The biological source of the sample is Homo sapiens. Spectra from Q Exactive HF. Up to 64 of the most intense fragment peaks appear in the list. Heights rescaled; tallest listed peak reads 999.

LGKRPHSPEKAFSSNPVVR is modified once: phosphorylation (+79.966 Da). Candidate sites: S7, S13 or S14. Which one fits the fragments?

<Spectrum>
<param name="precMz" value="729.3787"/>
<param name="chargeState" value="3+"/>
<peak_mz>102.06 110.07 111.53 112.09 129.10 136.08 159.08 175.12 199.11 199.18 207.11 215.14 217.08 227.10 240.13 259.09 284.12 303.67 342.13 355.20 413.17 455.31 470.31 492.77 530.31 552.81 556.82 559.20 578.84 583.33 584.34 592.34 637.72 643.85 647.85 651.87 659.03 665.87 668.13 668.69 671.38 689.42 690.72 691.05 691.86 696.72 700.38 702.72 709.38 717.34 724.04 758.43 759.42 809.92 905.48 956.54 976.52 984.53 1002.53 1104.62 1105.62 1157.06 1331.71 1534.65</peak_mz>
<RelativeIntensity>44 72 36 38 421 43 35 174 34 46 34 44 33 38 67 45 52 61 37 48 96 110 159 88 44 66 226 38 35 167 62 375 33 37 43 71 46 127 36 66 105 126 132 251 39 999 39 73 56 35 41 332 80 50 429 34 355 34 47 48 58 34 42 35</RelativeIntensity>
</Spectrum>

The ion evidence from y10^2+ at 552.81, y8 at 905.48 and y9 at 976.52 matches a modified S7 and not a modification on S13. The ion evidence from y6 at 671.38, y8 at 905.48 and y9 at 976.52 matches a modified S7 and not a modification on S14. S7 is the modified position, so the peptide reads LGKRPHS[+79.9663]PEKAFSSNPVVR.

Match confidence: firm
Matched peaks: 102.06 (immonium E), 110.07 (immonium H), 112.09 (immonium R-NH3), 175.12 (y1), 199.11 (int. PE-CO), 227.10 (int. PE), 355.20 (int. PEK), 455.31 (b4), 470.31 (y4), 492.77 (b9-H3PO4^2+), 552.81 (y10^2+), 556.82 (b10-H3PO4^2+), 592.34 (b11-H3PO4^2+), 671.38 (y6), 689.42 (b6), 696.72 (p-H3PO4^3+), 809.92 (b15-H3PO4^2+), 905.48 (y8), 976.52 (y9), 984.53 (b9-H3PO4), 1104.62 (y10), 1105.62 (y10 isotope)